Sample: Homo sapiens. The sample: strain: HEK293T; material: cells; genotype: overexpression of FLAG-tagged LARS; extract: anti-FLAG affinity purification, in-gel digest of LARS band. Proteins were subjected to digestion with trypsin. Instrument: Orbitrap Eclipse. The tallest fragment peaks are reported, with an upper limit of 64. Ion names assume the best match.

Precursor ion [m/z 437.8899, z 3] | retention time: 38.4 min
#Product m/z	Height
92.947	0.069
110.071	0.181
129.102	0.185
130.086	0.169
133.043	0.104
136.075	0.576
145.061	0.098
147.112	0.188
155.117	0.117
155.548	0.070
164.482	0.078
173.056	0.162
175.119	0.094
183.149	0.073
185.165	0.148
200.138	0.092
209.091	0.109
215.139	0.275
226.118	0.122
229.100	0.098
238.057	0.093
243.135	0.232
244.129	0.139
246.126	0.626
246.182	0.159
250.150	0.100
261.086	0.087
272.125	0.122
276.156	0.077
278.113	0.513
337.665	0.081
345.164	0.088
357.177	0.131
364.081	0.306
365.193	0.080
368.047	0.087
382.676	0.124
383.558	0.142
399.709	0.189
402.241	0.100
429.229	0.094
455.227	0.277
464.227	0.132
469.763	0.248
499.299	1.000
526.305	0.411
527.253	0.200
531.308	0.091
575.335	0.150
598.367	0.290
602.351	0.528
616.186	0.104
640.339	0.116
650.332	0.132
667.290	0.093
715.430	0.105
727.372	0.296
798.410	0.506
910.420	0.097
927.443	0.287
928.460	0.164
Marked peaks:
  147.112 y1
  276.156 y2
  527.253 y4
  640.339 y5
  727.372 y6
  798.410 y7
  399.709 y7^2
  927.443 y8
  464.227 y8^2
  173.056 b2
  272.125 b3
  129.102 y1-H2O
  130.086 y1-NH3
  910.420 y8-NH3
  455.227 y8-H2O^2
  145.061 a2
  244.129 a3
  365.193 internal INH
  110.071 imm(H)
First choice: DGVIEASINHEK
Estimated probability: 99%
Lower-ranked matches: none
Modified residues: none; Molecular formula: C55H90N16O21; Calculated monoisotopic mass: 1310.6466 Da; Mass error: +0.9 ppm; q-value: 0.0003; Protein match: 26S proteasome non-ATPase regulatory subunit 3 (PSMD3, O43242); Position in protein: 444-455; Species: Homo sapiens; Measured neutral mass: 1310.648 Da; Order taken from the database: D1-G2, N9-H10